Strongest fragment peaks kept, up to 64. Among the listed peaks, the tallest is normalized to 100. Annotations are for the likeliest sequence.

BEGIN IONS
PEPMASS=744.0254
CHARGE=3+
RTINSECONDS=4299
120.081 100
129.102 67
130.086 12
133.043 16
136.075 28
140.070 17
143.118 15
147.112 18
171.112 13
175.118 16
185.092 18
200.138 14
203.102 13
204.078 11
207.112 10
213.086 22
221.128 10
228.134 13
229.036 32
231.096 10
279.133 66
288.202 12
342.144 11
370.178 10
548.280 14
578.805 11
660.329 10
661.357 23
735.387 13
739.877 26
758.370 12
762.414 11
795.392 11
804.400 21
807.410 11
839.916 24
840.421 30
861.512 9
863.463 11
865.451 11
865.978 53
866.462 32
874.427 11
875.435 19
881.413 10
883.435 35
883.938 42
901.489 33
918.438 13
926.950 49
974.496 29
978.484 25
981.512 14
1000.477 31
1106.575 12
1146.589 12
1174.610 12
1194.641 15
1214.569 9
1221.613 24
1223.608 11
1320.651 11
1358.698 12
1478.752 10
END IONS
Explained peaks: y1 +R (175.118); y2 +L (288.202); y4 +ME (548.280); y6 +TI (762.414); y7 +T (863.463); y8 +D (978.484); y9 +K (1106.575); y10 +D (1221.613); y13 +GTV (1478.752); y13(2+) (739.877); y14(2+) +E (804.400); y15(2+) +A (839.916); y16(2+) +S (883.435); y17(2+) +S (926.950); y18(2+) +F (1000.477); b2 +ET (231.096); y14-H2O(2+) (795.392); y16-H2O(2+) (874.427); y17-NH3(2+) (918.438); b2-H2O (213.086); a2 (203.102); immonium F (120.081); y15(2+) M+1 (840.421); y16(2+) M+1 (883.938)
Candidates:
  ETFSSAEGTVDKDTTIMELR [secure, 99%]
Molecular formula: C93H152N24O37S; Monoisotopic mass: 2229.0471 Da; Matched intensity: 43%; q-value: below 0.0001; Taxon: Homo sapiens; Precursor neutral mass: 2229.054 Da

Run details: The sample was obtained from Homo sapiens. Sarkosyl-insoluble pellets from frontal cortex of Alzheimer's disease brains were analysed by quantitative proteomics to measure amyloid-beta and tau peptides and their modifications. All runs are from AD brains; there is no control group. Enzyme: trypsin. The fragmentation method was HCD, and the measurements were made on Orbitrap Eclipse.